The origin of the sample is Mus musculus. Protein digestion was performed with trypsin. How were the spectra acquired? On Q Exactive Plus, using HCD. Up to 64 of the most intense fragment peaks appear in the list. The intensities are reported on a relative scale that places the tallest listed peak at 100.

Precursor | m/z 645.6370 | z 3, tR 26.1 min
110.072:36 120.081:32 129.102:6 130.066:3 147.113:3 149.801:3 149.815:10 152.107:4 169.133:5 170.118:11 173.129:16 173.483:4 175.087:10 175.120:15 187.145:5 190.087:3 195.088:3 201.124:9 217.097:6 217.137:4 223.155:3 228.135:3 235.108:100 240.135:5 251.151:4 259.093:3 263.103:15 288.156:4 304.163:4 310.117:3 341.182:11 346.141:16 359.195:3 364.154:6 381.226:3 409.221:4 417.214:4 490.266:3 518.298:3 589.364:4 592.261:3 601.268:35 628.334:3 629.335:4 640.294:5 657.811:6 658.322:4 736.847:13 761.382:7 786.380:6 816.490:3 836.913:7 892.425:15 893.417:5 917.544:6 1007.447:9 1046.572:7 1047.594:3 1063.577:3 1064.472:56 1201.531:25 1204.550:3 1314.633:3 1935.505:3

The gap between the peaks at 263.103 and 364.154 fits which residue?
The two peaks differ by 101.051; this matches threonine (T), residue mass 101.048.

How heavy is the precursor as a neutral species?
From (m/z − 1.00728) × 3 we get 1933.889 Da.

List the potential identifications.
- DFTVSALHGDMDQK[+86.0368]ER 0.90

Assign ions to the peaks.
a2	235.11
y8	1064.47
H immonium	110.07
y9(2+)	601.27
F immonium	120.08
y9	1201.53
int(TV-CO)	173.13
b3-H2O	346.14
b2	263.10
y6	892.43
y1	175.12
y12(2+)	736.85
int(TV)	201.12
y7	1007.45
y14(2+)	836.91
y5	761.38
y10(2+)	657.81
y13(2+)	786.38
b3	364.15
y4-NH3	629.34
y2	304.16
int(SALH)	409.22
int(LH)	251.15
int(TVS)	288.16
int(LH-CO)	223.16
int(HG)	195.09
y9-H2O(2+)	592.26
int(HGD)	310.12
int(TVSA)	359.20
y3	518.30

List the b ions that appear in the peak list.
b2 and b3.